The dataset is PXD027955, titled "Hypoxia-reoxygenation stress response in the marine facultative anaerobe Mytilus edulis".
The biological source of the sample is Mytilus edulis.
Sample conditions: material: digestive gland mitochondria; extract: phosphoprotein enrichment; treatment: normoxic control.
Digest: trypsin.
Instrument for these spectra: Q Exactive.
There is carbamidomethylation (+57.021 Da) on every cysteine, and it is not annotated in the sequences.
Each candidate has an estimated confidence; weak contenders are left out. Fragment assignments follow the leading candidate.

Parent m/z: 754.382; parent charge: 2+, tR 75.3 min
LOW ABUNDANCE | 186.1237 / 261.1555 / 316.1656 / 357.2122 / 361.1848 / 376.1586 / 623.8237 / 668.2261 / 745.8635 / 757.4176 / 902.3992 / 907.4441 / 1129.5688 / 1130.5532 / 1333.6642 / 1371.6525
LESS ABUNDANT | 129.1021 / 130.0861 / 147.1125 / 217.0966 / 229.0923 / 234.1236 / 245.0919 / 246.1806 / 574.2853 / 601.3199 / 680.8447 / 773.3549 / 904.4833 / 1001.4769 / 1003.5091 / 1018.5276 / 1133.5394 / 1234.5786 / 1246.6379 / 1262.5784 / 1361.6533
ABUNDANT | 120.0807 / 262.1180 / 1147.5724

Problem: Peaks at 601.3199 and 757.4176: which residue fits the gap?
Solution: The spacing comes out at 156.0977. That corresponds to arginine (R), residue mass 156.1011.

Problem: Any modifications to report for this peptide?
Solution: None.

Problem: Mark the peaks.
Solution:
ion	m/z
y1	147.1125
y2	246.1806
y5	601.3199
y6	757.4176
y7	904.4833
y8	1018.5276
y9	1147.5724
y9++	574.2853
y10	1246.6379
y10++	623.8237
y11++	680.8447
b2	262.1180
b3	361.1848
b7	907.4441
b9	1133.5394
b10	1262.5784
b11	1361.6533
y1-H2O	129.1021
y1-NH3	130.0861
y3-H2O	357.2122
y9-H2O	1129.5688
y9-NH3	1130.5532
b2-NH3	245.0919
a2	234.1236
a10	1234.5786
precursor-NH3++	745.8635
F immonium	120.0807

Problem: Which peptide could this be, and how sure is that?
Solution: FNVENFRPEEVK
Probability correct: 0.99
Other candidates: none close